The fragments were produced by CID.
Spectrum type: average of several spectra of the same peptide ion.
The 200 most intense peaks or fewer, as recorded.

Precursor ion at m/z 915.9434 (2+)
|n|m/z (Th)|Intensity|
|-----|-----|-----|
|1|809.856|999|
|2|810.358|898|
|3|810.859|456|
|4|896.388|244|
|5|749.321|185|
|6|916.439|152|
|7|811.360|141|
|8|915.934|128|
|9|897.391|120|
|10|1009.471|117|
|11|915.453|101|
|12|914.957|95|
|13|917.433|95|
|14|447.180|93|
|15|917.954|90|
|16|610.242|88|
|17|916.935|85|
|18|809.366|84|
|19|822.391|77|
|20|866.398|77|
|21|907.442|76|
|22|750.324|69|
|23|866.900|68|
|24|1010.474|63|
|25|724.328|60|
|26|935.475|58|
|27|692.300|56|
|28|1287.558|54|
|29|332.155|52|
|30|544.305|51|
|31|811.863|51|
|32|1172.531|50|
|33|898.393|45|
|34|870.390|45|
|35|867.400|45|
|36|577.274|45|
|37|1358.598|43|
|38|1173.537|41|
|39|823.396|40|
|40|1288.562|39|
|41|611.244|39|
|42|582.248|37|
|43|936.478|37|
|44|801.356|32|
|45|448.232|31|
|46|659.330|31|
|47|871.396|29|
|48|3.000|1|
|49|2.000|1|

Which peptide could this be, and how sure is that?
1. VLPYADYIFGN[Deamidated]ETEAK - 99%

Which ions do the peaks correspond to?
PYA internal	332.16
PYAD internal	447.18
y4	448.23
b5	544.31
y5	577.27
PYADY internal	610.24
PYADY internal isotope	611.24
b6	659.33
y6	692.30
y7	749.32
y7 isotope	750.32
y14^2+	809.86
y14^2+ isotope	810.36
y14^2+ 2nd isotope	810.86
y14^2+ 3rd isotope	811.36
b7	822.39
b7 isotope	823.40
y15^2+	866.40
y15^2+ isotope	866.90
y15^2+ 2nd isotope	867.40
y8	896.39
y8 isotope	897.39
y8 2nd isotope	898.39
p^2+	915.93
p^2+ isotope	916.44
p^2+ 2nd isotope	916.94
p^2+ 3rd isotope	917.43
b8	935.48
b8 isotope	936.48
y9	1009.47
y9 isotope	1010.47
y10	1172.53
y10 isotope	1173.54
y11	1287.56
y11 isotope	1288.56
y12	1358.60

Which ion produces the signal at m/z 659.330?
At m/z 659.330: b6, corresponding to the first 6 residues (VLPYAD), charge 1+.

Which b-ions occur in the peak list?
b5, b6, b7 and b8.

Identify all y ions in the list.
y4, y5, y6, y7, y8, y9, y10, y11, y12, y14 and y15.